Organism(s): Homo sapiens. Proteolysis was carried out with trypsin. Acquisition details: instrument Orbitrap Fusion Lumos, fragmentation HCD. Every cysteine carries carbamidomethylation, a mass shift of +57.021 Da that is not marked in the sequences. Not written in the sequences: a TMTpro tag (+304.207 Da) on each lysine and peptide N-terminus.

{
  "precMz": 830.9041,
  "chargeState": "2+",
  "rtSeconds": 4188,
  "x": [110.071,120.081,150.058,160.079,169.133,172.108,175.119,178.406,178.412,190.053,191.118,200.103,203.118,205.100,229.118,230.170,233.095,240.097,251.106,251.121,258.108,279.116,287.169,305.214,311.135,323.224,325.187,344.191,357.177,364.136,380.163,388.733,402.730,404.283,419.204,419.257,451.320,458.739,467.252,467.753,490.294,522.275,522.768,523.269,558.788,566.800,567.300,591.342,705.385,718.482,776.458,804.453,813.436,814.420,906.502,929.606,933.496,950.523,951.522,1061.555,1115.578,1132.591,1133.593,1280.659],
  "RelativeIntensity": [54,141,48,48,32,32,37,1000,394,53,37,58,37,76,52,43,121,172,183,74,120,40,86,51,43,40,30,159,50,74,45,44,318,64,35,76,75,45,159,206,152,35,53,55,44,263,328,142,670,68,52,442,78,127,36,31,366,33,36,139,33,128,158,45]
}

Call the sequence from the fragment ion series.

Given a precursor m/z of 830.9041 and a charge of 2+, the neutral mass equals 1659.794 Da.

b series (read from the N-terminus; start 1.007, a proton):
b1 419.257: +418.250 = N with the terminal +304.21
b2 490.294: +71.037 = A
b3 591.342: +101.048 = T
b4 705.385: +114.043 = N
b5 804.453: +99.068 = V
b6 933.496: +129.043 = E
b7 1061.555: +128.059 = Q
b8 1132.591: +71.036 = A
The gap from the last b ion to the whole peptide (MH+, less water) is 510.20, which corresponds to a stretch that the mass alone does not identify

So far the sequence reads NATNVEQA{510.20}, with masses in place of the unread parts.

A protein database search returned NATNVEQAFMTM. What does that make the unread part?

- FMTM: calculated 510.197, observed 510.20
Calculated mass 1659.792 Da; observed 1659.794 Da.

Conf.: 99%
Interpreted peaks:
705.385	b_4
804.453	b_5
933.496	b_6
251.106	y_2
1133.593	b_8 iso1
490.294	b_2
591.342	b_3
120.081	immonium F
1061.555	b_7
1132.591	b_8
233.095	y_2-H2O
419.257	b_1
364.136	y_3-H2O
776.458	a_5
305.214	tag ion
357.177	int VEQ
150.058	y_1
380.163	int FMT